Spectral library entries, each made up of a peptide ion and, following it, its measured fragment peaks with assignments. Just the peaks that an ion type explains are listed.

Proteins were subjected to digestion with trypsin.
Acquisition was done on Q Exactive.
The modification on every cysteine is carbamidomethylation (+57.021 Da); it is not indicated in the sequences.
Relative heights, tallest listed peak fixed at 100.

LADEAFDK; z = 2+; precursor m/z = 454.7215
moz = 84.045 y = 3.1 id = imm(E-H2O)
moz = 84.082 y = 9.8 id = imm(K-NH3)
moz = 86.097 y = 100.0 id = imm(L/I)
moz = 88.040 y = 5.1 id = imm(D)
moz = 102.056 y = 4.4 id = imm(E)
moz = 120.081 y = 28.7 id = imm(F)
moz = 129.103 y = 13.8 id = y1-H2O
moz = 130.087 y = 6.6 id = y1-NH3
moz = 147.113 y = 11.4 id = y1
moz = 157.134 y = 19.1 id = a2
moz = 159.077 y = 1.7 id = AD-CO internal
moz = 185.129 y = 7.8 id = b2
moz = 187.072 y = 1.9 id = AD internal
moz = 245.077 y = 4.3 id = DE internal
moz = 262.140 y = 6.5 id = y2
moz = 316.114 y = 6.0 id = ADE internal
moz = 387.151 y = 2.5 id = ADEA internal
moz = 398.179 y = 1.7 id = y7(2+)
moz = 409.209 y = 4.2 id = y3
moz = 480.246 y = 3.3 id = y4
moz = 609.288 y = 2.3 id = y5
moz = 724.316 y = 6.7 id = y6
moz = 795.354 y = 4.8 id = y7
Match confidence: firm

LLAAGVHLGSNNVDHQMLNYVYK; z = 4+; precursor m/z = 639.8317
moz = 185.129 y = 6.5 id = LA internal
moz = 199.181 y = 100.0 id = a2
moz = 200.103 y = 13.4 id = AAG internal
moz = 223.155 y = 3.6 id = HL-CO internal
moz = 227.175 y = 36.9 id = b2
moz = 228.135 y = 4.3 id = LN internal
moz = 235.144 y = 1.8 id = YV-CO internal
moz = 250.118 y = 1.5 id = NY-CO internal
moz = 251.150 y = 10.5 id = HL internal
moz = 263.139 y = 1.8 id = YV internal
moz = 278.114 y = 2.1 id = NY internal
moz = 292.165 y = 5.5 id = y2-H2O
moz = 293.150 y = 1.9 id = y2-NH3
moz = 294.156 y = 6.1 id = GVH internal
moz = 298.212 y = 3.4 id = b3
moz = 299.171 y = 1.8 id = AAGV internal
moz = 310.176 y = 41.4 id = y2
moz = 313.187 y = 1.9 id = LAAG internal
moz = 365.193 y = 1.4 id = AGVH internal
moz = 377.181 y = 2.0 id = NYV internal
moz = 391.197 y = 1.5 id = LNY internal
moz = 407.240 y = 1.6 id = GVHL internal
moz = 409.244 y = 6.3 id = y3
moz = 572.308 y = 1.7 id = y4
moz = 686.350 y = 4.5 id = y5
moz = 799.435 y = 6.7 id = y6
moz = 891.415 y = 1.6 id = y15(2+)
moz = 930.476 y = 8.3 id = y7
moz = 1058.531 y = 5.3 id = y8
moz = 1195.591 y = 3.6 id = y9
moz = 1310.615 y = 3.9 id = y10
Match confidence: firm

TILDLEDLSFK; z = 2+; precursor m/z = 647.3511
moz = 102.056 y = 1.8 id = imm(E)
moz = 120.081 y = 21.0 id = imm(F)
moz = 129.103 y = 9.6 id = y1-H2O
moz = 130.086 y = 2.5 id = y1-NH3
moz = 147.113 y = 7.3 id = y1
moz = 183.113 y = 2.3 id = LS-H2O internal
moz = 187.144 y = 100.0 id = a2
moz = 201.123 y = 2.8 id = LS internal
moz = 215.139 y = 28.5 id = b2
moz = 229.118 y = 2.5 id = LD internal
moz = 294.181 y = 5.4 id = y2
moz = 342.202 y = 5.4 id = ILD internal
moz = 358.161 y = 2.6 id = DLE internal
moz = 381.213 y = 7.3 id = y3
moz = 494.297 y = 7.9 id = y4
moz = 609.324 y = 5.8 id = y5
moz = 738.366 y = 3.1 id = y6
moz = 851.451 y = 7.8 id = y7
moz = 966.478 y = 10.5 id = y8
moz = 1079.561 y = 21.3 id = y9
Match confidence: firm

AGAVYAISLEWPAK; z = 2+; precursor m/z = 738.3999
moz = 102.056 y = 9.5 id = imm(E)
moz = 129.066 y = 25.0 id = b2
moz = 129.102 y = 74.6 id = y1-H2O
moz = 130.086 y = 13.2 id = y1-NH3
moz = 136.076 y = 61.3 id = imm(Y)
moz = 141.102 y = 5.2 id = PA-CO internal
moz = 143.118 y = 18.1 id = AV-CO internal
moz = 147.113 y = 30.2 id = y1
moz = 159.092 y = 25.7 id = imm(W)
moz = 169.097 y = 10.2 id = PA internal
moz = 171.113 y = 4.3 id = AV internal
moz = 200.103 y = 91.8 id = b3
moz = 200.139 y = 5.7 id = y2-H2O
moz = 201.123 y = 13.5 id = y2-NH3
moz = 207.113 y = 5.5 id = YA-CO internal
moz = 218.150 y = 5.4 id = y2
moz = 228.135 y = 4.8 id = GAV internal
moz = 235.108 y = 10.5 id = YA internal
moz = 271.176 y = 45.6 id = a4
moz = 299.172 y = 27.1 id = b4
moz = 315.202 y = 100.0 id = y3
moz = 334.176 y = 5.1 id = AVY internal
moz = 484.256 y = 4.7 id = y4-NH3
moz = 501.282 y = 31.9 id = y4
moz = 533.271 y = 6.4 id = b6
moz = 630.326 y = 5.3 id = y5
moz = 830.442 y = 27.8 id = y7
moz = 943.526 y = 23.3 id = y8
moz = 1014.562 y = 35.8 id = y9
moz = 1177.627 y = 24.5 id = y10
Match confidence: firm

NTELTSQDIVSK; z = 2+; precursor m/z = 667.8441
moz = 102.056 y = 29.8 id = imm(E)
moz = 129.102 y = 16.5 id = y1-H2O
moz = 147.113 y = 24.8 id = y1
moz = 185.165 y = 5.1 id = IV-CO internal
moz = 188.103 y = 50.3 id = a2
moz = 198.087 y = 32.0 id = b2-H2O
moz = 199.071 y = 15.9 id = b2-NH3
moz = 203.103 y = 4.4 id = TE-CO internal
moz = 213.087 y = 4.4 id = TE-H2O internal
moz = 213.160 y = 8.7 id = IV internal
moz = 215.139 y = 18.1 id = LT internal
moz = 216.098 y = 100.0 id = b2
moz = 231.098 y = 16.1 id = TE internal
moz = 234.145 y = 34.8 id = y2
moz = 327.130 y = 24.1 id = b3-H2O
moz = 328.114 y = 7.5 id = b3-NH3
moz = 333.213 y = 25.7 id = y3
moz = 345.141 y = 23.2 id = b3
moz = 440.215 y = 4.2 id = b4-H2O
moz = 446.298 y = 17.1 id = y4
moz = 561.323 y = 7.3 id = y5
moz = 689.384 y = 4.5 id = y6
moz = 776.417 y = 27.0 id = y7
moz = 877.464 y = 58.8 id = y8
moz = 990.547 y = 28.1 id = y9
moz = 1119.587 y = 16.3 id = y10
Match confidence: firm